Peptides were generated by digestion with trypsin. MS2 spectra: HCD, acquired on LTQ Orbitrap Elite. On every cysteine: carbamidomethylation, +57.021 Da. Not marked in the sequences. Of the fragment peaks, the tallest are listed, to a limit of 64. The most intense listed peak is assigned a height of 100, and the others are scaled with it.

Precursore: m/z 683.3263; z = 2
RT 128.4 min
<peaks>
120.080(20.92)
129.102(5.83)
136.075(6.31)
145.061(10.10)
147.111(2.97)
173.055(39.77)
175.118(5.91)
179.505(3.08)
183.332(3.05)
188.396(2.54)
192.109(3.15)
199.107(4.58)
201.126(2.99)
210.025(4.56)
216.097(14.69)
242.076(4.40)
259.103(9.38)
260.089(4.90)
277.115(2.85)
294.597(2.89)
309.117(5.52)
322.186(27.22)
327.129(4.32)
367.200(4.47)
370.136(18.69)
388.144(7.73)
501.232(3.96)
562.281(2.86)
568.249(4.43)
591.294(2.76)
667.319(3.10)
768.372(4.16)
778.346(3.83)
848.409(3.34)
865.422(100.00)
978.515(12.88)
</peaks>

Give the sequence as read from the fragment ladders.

The precursor appears at m/z 683.3263 with charge 2+; its neutral mass is 1364.638 Da.

Take water plus a proton (19.018) as the start and read the y series from the C-terminus:
y1 175.118: +156.100 = R
y2 322.186: +147.068 = F
y4 568.249: +246.063 = a gap that could be D + M
y5 667.319: +99.070 = V
y6 768.372: +101.053 = T
y7 865.422: +97.050 = P
y8 978.515: +113.093 = L/I
End of the y ladder to MH+: 387.13 = unidentified residues

The b-ion series, read from the N-terminus, with a start of 1.007 (one proton):
b(n) 173.055: +172.048 = a gap that could be D + G
b(n) 260.089: +87.034 = S
b(n) 388.144: +128.055 = Q
b(n) 501.232: +113.088 = L/I

Together the steps give <172.048>SQLPTV<246.063>FR, with each open stretch written as its mass. L = Leu or Ile.

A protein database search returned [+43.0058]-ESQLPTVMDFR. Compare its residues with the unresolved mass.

- [+43.0058]-E: calculated 172.048, observed 172.048
- MD: calculated 246.067, observed 246.063
The peptide's calculated mass is 1364.639 Da.

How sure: probable, 90%
Marked peaks:
imm. F	120.08
a1	145.06
b1	173.06
y1	175.12
int(PT)	199.11
int(SQ)	216.10
b2-H2O	242.08
b2	260.09
y2	322.19
b3-H2O	370.14
b3	388.14
b4	501.23
y4	568.25
y5	667.32
y6	768.37
y7-NH3	848.41
y7	865.42
y8	978.52